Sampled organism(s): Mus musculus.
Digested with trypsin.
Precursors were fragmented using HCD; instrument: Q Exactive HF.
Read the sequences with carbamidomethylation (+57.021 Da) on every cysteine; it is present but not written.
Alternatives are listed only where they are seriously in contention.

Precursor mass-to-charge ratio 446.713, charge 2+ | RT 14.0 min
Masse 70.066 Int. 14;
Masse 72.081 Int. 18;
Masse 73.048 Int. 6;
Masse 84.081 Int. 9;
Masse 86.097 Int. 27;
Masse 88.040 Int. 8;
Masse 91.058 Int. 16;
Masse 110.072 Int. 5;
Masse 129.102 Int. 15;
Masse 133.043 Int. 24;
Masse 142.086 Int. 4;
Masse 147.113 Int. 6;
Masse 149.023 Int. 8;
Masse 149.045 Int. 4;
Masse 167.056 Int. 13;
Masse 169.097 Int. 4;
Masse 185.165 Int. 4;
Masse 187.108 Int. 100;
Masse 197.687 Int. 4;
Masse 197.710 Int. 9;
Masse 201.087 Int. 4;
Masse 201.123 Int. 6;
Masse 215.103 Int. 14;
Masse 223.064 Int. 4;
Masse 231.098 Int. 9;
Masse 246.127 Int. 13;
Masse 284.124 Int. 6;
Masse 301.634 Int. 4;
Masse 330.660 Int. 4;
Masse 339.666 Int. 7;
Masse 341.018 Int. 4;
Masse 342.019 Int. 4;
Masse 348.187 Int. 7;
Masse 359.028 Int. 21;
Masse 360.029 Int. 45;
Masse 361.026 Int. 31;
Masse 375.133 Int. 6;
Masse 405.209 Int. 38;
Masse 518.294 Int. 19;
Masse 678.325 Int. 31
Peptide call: DVCLGGGSK
Confidence: 99%
Mods: only the fixed ones
Molecular formula: C35H61N11O14S
Theoretical neutral mass: 891.4120 Da
Bonds covered: 5 of 8
Protein: Mucin-2 (Fcgbp, E9Q9C6)
Location: 1488-1496
Taxon: Mus musculus
Neutral mass: 891.411 Da
Specificity: one end was not made by the enzyme
Peaks accounted for: {"y1": 147.113, "y4": 348.187, "y5": 405.209, "y6": 518.294, "y7": 678.325, "y7++": 339.666, "b2": 215.103, "b3": 375.133, "y1-H2O": 129.102, "y7-H2O++": 330.660, "a1": 88.040, "a2": 187.108, "imm. V": 72.081, "imm. K-NH3": 84.081, "imm. L/I": 86.097, "imm. C(cam)": 133.043}